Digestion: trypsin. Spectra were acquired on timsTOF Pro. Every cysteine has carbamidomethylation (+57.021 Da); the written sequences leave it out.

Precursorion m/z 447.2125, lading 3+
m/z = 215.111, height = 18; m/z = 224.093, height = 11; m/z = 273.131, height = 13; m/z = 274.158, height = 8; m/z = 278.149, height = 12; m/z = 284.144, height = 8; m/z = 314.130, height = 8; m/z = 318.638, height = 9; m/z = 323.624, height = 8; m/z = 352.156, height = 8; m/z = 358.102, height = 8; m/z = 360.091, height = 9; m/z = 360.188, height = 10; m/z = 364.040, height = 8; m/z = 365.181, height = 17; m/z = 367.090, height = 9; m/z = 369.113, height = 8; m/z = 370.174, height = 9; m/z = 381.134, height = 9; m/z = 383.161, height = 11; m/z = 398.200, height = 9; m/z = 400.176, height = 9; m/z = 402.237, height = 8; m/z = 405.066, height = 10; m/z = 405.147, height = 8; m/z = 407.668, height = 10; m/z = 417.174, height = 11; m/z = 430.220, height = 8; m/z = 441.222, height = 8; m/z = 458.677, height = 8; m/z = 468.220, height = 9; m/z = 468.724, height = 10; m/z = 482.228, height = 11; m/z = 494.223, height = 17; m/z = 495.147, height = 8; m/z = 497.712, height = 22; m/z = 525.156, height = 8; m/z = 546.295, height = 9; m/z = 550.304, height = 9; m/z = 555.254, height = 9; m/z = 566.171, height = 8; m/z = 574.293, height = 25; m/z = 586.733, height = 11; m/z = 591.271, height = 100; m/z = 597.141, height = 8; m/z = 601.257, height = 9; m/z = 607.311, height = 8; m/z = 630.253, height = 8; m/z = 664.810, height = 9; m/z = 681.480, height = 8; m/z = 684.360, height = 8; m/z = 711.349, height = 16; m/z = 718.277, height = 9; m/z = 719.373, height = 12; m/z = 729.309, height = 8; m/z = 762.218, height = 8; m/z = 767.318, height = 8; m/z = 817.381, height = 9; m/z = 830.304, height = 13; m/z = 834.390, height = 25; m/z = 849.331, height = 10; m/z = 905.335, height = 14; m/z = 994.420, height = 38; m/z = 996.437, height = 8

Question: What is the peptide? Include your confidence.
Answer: VFVCDKPESMK, near certain

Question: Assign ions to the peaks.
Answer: [(278.149, "y(2)"), (365.181, "y(3)"), (494.223, "y(4)"), (591.271, "y(5)"), (719.373, "y(6)"), (360.188, "y(6)^2+"), (834.390, "y(7)"), (994.420, "y(8)"), (497.712, "y(8)^2+"), (817.381, "y(7)-NH3"), (314.130, "int. PES")]

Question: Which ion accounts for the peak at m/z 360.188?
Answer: m/z 360.188 corresponds to y(6)^2+, i.e. the last 6 residues (KPESMK), charge 2+.

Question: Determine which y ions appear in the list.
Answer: y2, y3, y4, y5, y6, y7 and y8.